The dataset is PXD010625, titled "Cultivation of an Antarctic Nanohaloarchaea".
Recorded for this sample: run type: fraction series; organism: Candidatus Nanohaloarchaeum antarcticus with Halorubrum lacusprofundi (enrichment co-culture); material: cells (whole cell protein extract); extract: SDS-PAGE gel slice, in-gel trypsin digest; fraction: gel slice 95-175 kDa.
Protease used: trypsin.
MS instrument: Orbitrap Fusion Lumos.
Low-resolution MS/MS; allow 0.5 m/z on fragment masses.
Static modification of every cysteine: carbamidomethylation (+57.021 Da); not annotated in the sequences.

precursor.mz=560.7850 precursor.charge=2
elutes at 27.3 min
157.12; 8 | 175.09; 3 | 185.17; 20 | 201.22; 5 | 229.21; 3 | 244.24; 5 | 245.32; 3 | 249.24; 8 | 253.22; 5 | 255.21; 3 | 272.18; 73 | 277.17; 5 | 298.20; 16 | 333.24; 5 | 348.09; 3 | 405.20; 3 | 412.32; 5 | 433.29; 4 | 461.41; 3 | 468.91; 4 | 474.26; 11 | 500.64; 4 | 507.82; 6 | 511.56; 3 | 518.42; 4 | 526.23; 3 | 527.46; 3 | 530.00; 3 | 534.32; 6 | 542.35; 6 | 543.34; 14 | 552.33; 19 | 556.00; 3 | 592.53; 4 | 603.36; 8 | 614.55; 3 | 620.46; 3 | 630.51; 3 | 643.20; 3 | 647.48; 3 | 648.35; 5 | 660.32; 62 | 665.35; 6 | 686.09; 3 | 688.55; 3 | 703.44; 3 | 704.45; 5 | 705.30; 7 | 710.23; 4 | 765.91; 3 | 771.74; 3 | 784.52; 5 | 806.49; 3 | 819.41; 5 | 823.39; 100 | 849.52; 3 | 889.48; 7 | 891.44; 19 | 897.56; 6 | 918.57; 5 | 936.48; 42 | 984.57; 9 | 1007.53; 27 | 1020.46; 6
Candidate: IAIYGESDPR
Estimated probability: 99%
Other contenders: none
Modifications: none; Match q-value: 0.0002; Stretches of unproven order: S7-D8
Ions assigned:
y7: 823.39
y2: 272.18
y6: 660.32
y8: 936.48
y9: 1007.53
b2: 185.17
b3: 298.20
y4: 474.26
y5: 603.36
a2 or y1-H2O: 157.12
b5: 518.42
a4: 433.29
y1: 175.09
b4: 461.41
b8: 849.52
b6: 647.48
y2-NH3: 255.21